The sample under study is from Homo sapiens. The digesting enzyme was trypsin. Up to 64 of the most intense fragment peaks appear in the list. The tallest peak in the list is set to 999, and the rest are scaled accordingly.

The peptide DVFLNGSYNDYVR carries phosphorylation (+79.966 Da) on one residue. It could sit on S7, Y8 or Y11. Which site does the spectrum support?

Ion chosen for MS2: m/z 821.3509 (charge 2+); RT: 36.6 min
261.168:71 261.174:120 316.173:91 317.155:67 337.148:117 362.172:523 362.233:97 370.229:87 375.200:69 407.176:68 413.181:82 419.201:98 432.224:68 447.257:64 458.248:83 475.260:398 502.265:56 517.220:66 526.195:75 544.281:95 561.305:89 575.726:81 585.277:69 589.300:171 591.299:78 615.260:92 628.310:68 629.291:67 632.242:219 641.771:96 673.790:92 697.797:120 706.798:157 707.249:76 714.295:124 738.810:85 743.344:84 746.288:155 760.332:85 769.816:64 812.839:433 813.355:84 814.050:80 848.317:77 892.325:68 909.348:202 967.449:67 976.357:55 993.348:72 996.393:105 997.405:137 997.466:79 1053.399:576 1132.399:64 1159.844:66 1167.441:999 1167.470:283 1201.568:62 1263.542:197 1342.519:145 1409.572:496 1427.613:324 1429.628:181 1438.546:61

The location is Y11: DVFLNGSYNDY[Phospho]VR. The ions y3 at 517.220, y4 at 632.242 and y5 at 746.288 fit Y11 and not Y8. The signal assigned to y4 at 632.242, y5 at 746.288 and y6 at 909.348 is compatible with Y11 and not with S7.

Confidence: very strong, 99%
Explained peaks: 517.220 [y3 +Y[Phospho]VR], 632.242 [y4 +D], 746.288 [y5 +N], 909.348 [y6 +Y], 996.393 [y7 +S], 1053.399 [y8 +G], 1167.441 [y9 +N], 1427.613 [y11 +FL], 714.295 [y11²⁺], 362.172 [b3 +DVF], 475.260 [b4 +L], 589.300 [b5 +N], 892.325 [y6-NH3], 1409.572 [y11-H2O], 628.310 [b6-H2O], 629.291 [b6-NH3], 561.305 [a5], 812.839 [p-NH3²⁺], 375.200 [internal-FLN], 432.224 [internal-FLNG]